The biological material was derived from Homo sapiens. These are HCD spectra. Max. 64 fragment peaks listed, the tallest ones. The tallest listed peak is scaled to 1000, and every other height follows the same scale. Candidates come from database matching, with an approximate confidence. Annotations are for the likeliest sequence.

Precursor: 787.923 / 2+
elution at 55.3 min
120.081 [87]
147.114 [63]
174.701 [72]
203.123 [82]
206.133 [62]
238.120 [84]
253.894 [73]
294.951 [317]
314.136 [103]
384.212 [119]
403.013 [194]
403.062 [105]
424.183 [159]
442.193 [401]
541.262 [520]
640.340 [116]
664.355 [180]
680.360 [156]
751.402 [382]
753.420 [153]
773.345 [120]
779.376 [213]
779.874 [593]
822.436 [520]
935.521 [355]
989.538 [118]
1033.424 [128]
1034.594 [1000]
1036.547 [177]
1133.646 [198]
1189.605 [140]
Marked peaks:
147.11: y1
314.14: b3
424.18: b4-18
442.19: b4
541.26: b5
640.34: b6
680.36: y5
751.40: y6
753.42: b7
822.44: y7
935.52: y8
1034.59: y9
1133.65: y10
Candidate peptides:
* DPTQVVLAAEQLYK: high, 99%
Elemental formula: C71H115N17O23 | Calculated mass: 1573.8352 Da | Share of listed intensity explained: 59% | Backbone bonds with an ion: 8 of 13 | Residues the ladder does not order: D1-T3, E10-Y13